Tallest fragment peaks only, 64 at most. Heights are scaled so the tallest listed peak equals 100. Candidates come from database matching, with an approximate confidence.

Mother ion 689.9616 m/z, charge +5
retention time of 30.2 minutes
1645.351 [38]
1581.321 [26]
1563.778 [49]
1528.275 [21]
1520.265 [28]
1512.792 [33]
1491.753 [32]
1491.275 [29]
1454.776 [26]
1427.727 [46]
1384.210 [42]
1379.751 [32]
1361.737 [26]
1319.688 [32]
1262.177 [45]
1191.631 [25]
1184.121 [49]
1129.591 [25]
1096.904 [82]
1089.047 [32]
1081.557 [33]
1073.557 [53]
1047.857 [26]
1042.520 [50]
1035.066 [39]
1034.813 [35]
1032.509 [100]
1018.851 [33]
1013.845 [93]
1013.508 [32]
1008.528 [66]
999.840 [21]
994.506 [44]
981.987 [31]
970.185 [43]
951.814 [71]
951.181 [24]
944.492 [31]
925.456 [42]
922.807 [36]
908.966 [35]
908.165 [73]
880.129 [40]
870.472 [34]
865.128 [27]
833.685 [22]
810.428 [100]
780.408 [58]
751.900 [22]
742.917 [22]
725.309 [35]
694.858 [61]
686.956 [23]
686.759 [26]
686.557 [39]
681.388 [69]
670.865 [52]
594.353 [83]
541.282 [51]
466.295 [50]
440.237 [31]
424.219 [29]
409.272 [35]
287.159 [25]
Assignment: [TMTpro]-SGQSEDRQPVPGQQM[Oxidation]TLK[TMTpro]IEGDHGAR
Probability correct: 0.99
Calculated monoisotopic mass: 3444.7665 Da
Share of listed intensity explained: 66%
Bonds covered: 20 of 25
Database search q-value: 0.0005
From protein: Complement C3 (C3, P01024)
Location: 567-592
Species: Homo sapiens
Measured neutral mass: 3444.772 Da
Marked peaks: y4 440.24, y19^2 1191.63, y24^3 999.84, y25^3 1018.85, z3 287.16, z4 424.22, z7 725.31, z11^2 742.92, z14^2 944.49, z22^3 922.81, z23^3 951.81, z24^3 994.51, z25^3 1013.51, b10^2 694.86, c1 409.27, c2 466.30, c3 594.35, c4 681.39, c5 810.43, c6 925.46, c7 1081.56, c7^2 541.28, c11^2 751.90, c12^2 780.41, c15^2 981.99, c16^2 1032.51, c17^2 1089.05, c18^3 870.47, c19^2 1361.74, c19^3 908.17, c20^3 951.18, c21^2 1454.78, c21^3 970.19, c22^3 1008.53, c25^3 1096.90, p-17^5 686.56, p-17^5 isotope 686.76, p-17^5 2nd isotope 686.96, z25^3 isotope 1013.85

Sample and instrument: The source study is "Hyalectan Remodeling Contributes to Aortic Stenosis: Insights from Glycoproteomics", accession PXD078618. Material from Homo sapiens was analysed. The sample: material: aortic valve leaflet; extract: guanidine HCl extract, glycopeptide enriched (HILIC-Z); multiplexed groups: control valve, noncalcified and calcified regions of diseased valve, pooled reference. The peptides come from proteins digested with trypsin. The peptide ions were fragmented by EThcD; the mass spectrometer was Orbitrap Ascend.